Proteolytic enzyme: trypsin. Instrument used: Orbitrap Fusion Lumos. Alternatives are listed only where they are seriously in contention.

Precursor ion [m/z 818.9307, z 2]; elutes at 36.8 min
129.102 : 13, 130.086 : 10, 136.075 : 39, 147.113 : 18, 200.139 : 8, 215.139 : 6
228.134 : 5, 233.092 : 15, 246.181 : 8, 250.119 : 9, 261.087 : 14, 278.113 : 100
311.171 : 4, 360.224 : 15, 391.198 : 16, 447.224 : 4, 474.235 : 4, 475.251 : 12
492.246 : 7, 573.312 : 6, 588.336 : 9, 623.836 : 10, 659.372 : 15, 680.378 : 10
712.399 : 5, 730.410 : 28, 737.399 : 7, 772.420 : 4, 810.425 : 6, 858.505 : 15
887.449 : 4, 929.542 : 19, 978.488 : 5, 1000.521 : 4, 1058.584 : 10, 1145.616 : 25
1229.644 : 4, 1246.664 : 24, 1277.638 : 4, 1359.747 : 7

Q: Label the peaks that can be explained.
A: 129.102 -> y1-H2O | 130.086 -> y1-NH3 | 136.075 -> imm(Y) | 147.113 -> y1 | 200.139 -> int(AK) | 215.139 -> int(LT) | 228.134 -> int(NL) | 246.181 -> y2 | 250.119 -> a2 | 261.087 -> b2-NH3 | 278.113 -> b2 | 360.224 -> y3 | 391.198 -> b3 | 474.235 -> b4-H2O | 475.251 -> y4 | 492.246 -> b4 | 573.312 -> y11++ | 588.336 -> y5 | 623.836 -> y12++ | 659.372 -> y6 | 680.378 -> y13++ | 712.399 -> y7-H2O | 730.410 -> y7 | 737.399 -> y14++ | 810.425 -> precursor-NH3++ | 858.505 -> y8 | 929.542 -> y9 | 978.488 -> b9 | 1058.584 -> y10 | 1145.616 -> y11 | 1229.644 -> y12-NH3 | 1246.664 -> y12 | 1277.638 -> b12 | 1359.747 -> y13

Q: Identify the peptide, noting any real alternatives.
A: YNLTSEAKAALDNVK [almost certain, 99%]

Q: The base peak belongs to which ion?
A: That's b2 at m/z 278.113, in other words the first 2 residues (YN), charge 1+.

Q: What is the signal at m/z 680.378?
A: Identity of m/z 680.378: y13++ - the last 13 residues (LTSEAKAALDNVK), charge 2+.

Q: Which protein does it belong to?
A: OmpA family protein (CTM50_12445, A0A2D3NE96), residues 288 to 302 (shared; other genes: 10).

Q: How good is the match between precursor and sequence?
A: The calculated m/z is 818.9307, so the error is 0.0 ppm.